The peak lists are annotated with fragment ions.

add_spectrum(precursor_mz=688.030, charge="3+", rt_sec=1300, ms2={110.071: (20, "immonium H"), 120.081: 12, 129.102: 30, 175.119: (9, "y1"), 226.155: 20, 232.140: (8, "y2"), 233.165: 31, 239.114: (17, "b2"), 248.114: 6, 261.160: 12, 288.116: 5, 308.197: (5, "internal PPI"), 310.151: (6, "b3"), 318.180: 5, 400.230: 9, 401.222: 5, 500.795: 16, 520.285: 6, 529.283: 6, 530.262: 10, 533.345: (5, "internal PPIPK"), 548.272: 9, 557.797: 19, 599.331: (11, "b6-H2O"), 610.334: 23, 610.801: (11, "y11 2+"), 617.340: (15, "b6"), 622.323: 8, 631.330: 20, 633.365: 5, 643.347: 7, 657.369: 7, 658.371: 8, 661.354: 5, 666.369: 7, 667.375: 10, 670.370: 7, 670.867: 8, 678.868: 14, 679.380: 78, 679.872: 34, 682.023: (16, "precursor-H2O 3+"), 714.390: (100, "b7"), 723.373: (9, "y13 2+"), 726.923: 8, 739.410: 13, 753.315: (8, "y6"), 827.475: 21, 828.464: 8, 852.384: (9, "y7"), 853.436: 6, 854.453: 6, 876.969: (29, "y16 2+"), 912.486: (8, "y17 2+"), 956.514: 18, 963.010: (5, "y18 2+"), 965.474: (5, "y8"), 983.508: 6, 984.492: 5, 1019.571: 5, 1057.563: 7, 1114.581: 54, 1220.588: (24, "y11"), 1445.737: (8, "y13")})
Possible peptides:
1. HTAPPIPKPGTIVEYNDGR (high, 99%)
Modified residues: none | Monoisotopic mass: 2061.0643 Da | Intensity explained: 35% | Backbone bonds with an ion: 11 of 18 | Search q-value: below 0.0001

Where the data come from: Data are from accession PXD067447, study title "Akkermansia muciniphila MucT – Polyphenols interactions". In terms of species, the sample is from Akkermansia muciniphila ATCC BAA-835. Conditions of this sample: strain: MucT (ATCC BAA-835); material: cells; medium: basal medium; treatment: vehicle control; time: 12 h. Enzyme used for proteolysis: trypsin. Acquisition details: instrument Orbitrap Exploris 480, fragmentation HCD.